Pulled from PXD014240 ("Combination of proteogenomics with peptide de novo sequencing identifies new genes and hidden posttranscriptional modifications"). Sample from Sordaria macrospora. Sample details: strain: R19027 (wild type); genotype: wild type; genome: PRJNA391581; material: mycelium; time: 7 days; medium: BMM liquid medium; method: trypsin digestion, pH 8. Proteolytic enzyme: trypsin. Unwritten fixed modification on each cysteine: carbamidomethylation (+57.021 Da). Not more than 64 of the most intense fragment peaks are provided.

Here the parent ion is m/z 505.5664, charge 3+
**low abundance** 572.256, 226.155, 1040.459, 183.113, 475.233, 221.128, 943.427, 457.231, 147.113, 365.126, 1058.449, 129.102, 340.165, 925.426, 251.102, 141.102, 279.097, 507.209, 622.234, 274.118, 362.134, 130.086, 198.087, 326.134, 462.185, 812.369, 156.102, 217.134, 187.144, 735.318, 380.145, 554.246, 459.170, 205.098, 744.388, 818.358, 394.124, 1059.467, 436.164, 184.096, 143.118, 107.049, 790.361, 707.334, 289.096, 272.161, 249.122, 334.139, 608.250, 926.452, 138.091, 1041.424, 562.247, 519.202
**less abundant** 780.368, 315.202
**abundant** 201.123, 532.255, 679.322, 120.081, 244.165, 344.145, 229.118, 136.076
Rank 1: DLDLDYTFGCAPK (99%)
Calculated monoisotopic mass: 1513.6759 Da
Mass error: +1.0 ppm
Matched intensity: 90%
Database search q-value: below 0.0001
Protein: Calcineurin-like phosphoesterase domain-containing protein (SMACR_01344, A0A8S8ZXE6)
Protein positions: 362-374
Taxon: Sordaria macrospora
Precursor neutral mass: 1513.677 Da
Residues whose order the peaks leave open: D1-L2
Fragment annotation: 147.113 = y1, 244.165 = y2, 315.202 = y3, 475.233 = y4, 532.255 = y5, 679.322 = y6, 340.165 = y6++, 780.368 = y7, 943.427 = y8, 229.118 = b2, 344.145 = b3, 457.231 = b4, 572.256 = b5, 735.318 = b6, 1040.459 = b9, 129.102 = y1-H2O, 130.086 = y1-NH3, 226.155 = y2-H2O, 925.426 = y8-H2O, 326.134 = b3-H2O, 554.246 = b5-H2O, 818.358 = b7-H2O, 201.123 = a2, 205.098 = internal FG, 221.128 = internal TF-CO, 249.122 = internal TF, 251.102 = internal DY-CO, 279.097 = internal DY, 289.096 = internal GCA, 362.134 = internal DYT-H2O, 365.126 = internal FGC, 380.145 = internal DYT, 436.164 = internal FGCA, 507.209 = internal DLDY, 120.081 = imm F, 136.076 = imm Y